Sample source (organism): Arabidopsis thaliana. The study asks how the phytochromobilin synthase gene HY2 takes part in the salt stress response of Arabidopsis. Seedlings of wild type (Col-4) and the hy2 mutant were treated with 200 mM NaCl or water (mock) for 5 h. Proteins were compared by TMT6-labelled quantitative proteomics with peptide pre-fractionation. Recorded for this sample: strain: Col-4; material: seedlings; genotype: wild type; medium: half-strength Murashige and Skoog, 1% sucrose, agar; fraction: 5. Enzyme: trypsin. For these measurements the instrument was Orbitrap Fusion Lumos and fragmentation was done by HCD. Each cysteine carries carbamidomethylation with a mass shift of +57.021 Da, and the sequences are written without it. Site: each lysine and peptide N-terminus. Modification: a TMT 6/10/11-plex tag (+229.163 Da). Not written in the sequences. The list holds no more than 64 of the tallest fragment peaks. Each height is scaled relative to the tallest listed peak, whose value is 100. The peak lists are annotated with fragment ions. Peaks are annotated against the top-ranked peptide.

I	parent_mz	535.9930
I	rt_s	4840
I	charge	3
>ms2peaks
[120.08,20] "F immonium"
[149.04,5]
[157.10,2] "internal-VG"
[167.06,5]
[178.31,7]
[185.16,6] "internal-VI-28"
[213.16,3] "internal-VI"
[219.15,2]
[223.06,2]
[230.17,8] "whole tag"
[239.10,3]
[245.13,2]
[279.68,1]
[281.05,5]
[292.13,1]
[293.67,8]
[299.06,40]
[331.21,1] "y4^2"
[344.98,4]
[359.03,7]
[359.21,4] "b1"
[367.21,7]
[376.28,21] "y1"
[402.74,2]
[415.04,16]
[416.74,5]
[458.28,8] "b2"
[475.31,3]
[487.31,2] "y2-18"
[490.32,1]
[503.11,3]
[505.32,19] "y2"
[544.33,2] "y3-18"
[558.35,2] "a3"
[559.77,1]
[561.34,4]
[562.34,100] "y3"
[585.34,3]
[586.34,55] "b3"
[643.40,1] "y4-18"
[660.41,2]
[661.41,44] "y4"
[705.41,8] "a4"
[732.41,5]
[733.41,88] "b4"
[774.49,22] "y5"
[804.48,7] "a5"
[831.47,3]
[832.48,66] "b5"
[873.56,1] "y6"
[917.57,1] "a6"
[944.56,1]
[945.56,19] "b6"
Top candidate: EVQFVIVGEK [almost certain]
Modified residues: only the fixed ones
Molecular formula: C69[13C]8H126N14[15N]2O20
Cleavages seen: 9 of 9
Stretches of unproven order: none